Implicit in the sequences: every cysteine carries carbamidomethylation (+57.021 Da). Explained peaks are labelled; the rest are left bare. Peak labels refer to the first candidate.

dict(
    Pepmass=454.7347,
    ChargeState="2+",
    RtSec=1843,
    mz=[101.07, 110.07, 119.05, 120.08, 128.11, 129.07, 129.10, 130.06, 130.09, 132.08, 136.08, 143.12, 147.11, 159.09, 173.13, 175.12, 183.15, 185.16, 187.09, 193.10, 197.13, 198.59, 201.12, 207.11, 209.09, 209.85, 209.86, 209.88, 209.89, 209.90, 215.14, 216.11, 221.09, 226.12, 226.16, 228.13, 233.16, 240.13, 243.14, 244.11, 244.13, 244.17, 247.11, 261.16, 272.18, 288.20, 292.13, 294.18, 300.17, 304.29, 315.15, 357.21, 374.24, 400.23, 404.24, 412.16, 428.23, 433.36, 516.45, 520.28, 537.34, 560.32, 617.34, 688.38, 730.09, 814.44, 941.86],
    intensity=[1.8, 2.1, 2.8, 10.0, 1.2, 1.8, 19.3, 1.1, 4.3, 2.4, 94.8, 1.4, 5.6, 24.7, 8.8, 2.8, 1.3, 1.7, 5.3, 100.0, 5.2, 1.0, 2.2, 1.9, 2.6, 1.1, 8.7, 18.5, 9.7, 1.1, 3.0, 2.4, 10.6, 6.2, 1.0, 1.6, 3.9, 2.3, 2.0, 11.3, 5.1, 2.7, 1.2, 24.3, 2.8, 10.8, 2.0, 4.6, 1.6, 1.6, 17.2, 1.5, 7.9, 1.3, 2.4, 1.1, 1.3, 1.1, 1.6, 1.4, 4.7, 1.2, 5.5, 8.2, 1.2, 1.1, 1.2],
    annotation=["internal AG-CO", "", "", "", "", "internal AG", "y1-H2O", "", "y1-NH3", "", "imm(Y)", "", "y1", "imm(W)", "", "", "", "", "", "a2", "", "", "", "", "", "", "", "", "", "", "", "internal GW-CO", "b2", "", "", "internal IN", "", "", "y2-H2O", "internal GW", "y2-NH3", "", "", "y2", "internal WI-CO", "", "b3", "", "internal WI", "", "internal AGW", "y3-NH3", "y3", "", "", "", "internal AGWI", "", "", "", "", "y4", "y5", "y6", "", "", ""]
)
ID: GYAGWINK 99%
Mods: none
Monoisotopic mass: 907.4552 Da
Mass error: -0.4 ppm
Matched intensity: 71%
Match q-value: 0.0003
Neutral mass: 907.455 Da
Residues the ladder does not order: G1-Y2

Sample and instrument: Species sampled: Macrostomum lignano. Experimental condition: strain: DV1. The protease used was trypsin. Tandem mass spectra were obtained on Q Exactive by means of HCD fragmentation.